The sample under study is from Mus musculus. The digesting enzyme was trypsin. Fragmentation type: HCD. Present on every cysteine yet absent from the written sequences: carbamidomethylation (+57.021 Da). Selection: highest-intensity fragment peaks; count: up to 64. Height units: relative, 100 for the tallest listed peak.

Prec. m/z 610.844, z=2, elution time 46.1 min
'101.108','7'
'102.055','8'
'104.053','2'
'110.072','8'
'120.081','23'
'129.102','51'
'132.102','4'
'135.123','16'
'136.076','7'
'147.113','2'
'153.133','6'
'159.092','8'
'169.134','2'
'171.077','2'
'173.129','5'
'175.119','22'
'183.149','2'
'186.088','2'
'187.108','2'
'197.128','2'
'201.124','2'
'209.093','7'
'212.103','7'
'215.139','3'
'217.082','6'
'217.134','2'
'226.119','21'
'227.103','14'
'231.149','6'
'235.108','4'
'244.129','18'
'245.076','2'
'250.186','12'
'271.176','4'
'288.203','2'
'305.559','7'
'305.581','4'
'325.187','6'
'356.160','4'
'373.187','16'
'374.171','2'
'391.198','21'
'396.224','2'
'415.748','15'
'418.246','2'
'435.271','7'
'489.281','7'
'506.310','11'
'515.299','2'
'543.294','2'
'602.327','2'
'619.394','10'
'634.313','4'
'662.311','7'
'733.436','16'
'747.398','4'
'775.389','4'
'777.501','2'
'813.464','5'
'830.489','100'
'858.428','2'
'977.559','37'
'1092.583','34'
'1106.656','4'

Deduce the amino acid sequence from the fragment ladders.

The neutral mass is 1219.673 Da for the 2+ precursor at m/z 610.844.

The y series goes from the C-terminus, and its starting value is water plus a proton (19.018):
y1 175.119: +156.101 = R
y2 288.203: +113.084 = L/I
y3 435.271: +147.068 = F
y4 506.310: +71.039 = A
y5 619.394: +113.084 = L/I
y6 733.436: +114.042 = N
y7 830.489: +97.053 = P
y8 977.559: +147.070 = F
y9 1092.583: +115.024 = D
Mass difference, last y ion to MH+: 128.10 = K

With a proton (1.007) as the starting point, the b ladder from the N-terminus reads:
b2 244.129: +243.122 = maybe D + K, or R + S; order not shown
b3 391.198: +147.069 = F

Spectrum assigned to KDFPNLAFIR (calc. 1219.671 Da). The ladders do not distinguish L from I.

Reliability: 0.99
Interpreted peaks:
- a1, 101.108
- F immonium, 120.081
- y1, 175.119
- int. PN, 212.103
- b2-H2O, 226.119
- b2-NH3, 227.103
- b2, 244.129
- y2-NH3, 271.176
- y2, 288.203
- int. PNL, 325.187
- b3-H2O, 373.187
- b3-NH3, 374.171
- b3, 391.198
- int. PNLA, 396.224
- y7^2, 415.748
- y3-NH3, 418.246
- y3, 435.271
- y8^2, 489.281
- y4, 506.310
- int. PNLAF, 543.294
- parent-NH3^2, 602.327
- y5, 619.394
- y6, 733.436
- y7-NH3, 813.464
- y7, 830.489
- y8, 977.559
- y9, 1092.583